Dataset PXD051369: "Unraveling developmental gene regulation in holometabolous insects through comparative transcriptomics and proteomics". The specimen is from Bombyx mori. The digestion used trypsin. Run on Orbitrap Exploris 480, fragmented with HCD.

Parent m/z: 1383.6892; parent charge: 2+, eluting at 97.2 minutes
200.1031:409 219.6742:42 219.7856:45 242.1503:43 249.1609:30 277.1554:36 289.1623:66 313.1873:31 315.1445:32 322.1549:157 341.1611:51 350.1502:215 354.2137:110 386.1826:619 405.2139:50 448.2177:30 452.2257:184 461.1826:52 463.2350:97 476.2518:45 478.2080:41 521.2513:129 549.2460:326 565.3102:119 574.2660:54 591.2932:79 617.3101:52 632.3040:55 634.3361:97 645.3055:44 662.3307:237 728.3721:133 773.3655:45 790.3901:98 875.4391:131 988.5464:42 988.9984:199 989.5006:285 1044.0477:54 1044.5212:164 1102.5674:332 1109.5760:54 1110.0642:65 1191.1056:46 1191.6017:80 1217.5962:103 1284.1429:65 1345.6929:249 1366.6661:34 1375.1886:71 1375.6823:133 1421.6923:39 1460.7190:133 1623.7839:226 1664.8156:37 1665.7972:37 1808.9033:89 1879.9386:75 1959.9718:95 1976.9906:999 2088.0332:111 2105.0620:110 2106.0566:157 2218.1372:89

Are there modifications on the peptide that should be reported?
Yes. Reportable: carbamidomethylation on K9.

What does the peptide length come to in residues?
Number of residues: 21.

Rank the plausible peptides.
AQWYLQPAK(+57.02)YDKDNLFYIYNR, 0.90

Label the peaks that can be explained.
b2 200.1031 | int LQ 242.1503 | int YL-CO 249.1609 | int YL 277.1554 | y2 289.1623 | int QW 315.1445 | int WY-CO 322.1549 | int WY 350.1502 | int PAK(+57.02) 354.2137 | b3 386.1826 | int YLQ 405.2139 | y3 452.2257 | int WYL 463.2350 | int QWY 478.2080 | a4 521.2513 | b4 549.2460 | y4 565.3102 | int QWYL 591.2932 | int PAK(+57.02)YD 632.3040 | a5 634.3361 | b5-NH3 645.3055 | b5 662.3307 | y5 728.3721 | b6-NH3 773.3655 | b6 790.3901 | y6 875.4391 | y15^2 988.9984 | y15^2 M+1 989.5006 | y16-NH3^2 1044.5212 | y8 1102.5674 | y17^2 1109.5760 | y18^2 1191.1056 | y18^2 M+1 1191.6017 | y9 1217.5962 | y19^2 1284.1429 | y10 1345.6929 | precursor-NH3^2 1375.1886 | precursor-NH3^2 M+1 1375.6823 | b11 1421.6923 | y11 1460.7190 | y12 1623.7839 | b13 1664.8156 | y13 1808.9033 | y14 1879.9386 | y15-NH3 1959.9718 | y15 1976.9906 | y16-NH3 2088.0332 | y16 2105.0620 | y16 M+1 2106.0566 | y17 2218.1372

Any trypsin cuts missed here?
1, C-terminal to K12.

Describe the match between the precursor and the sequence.
With a calculated m/z of 1383.6874, the error comes to +1.3 ppm.

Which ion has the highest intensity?
Peak m/z 1976.9906 -> y15: the last 15 residues (PAKYDKDNLFYIYNR), charge 1+.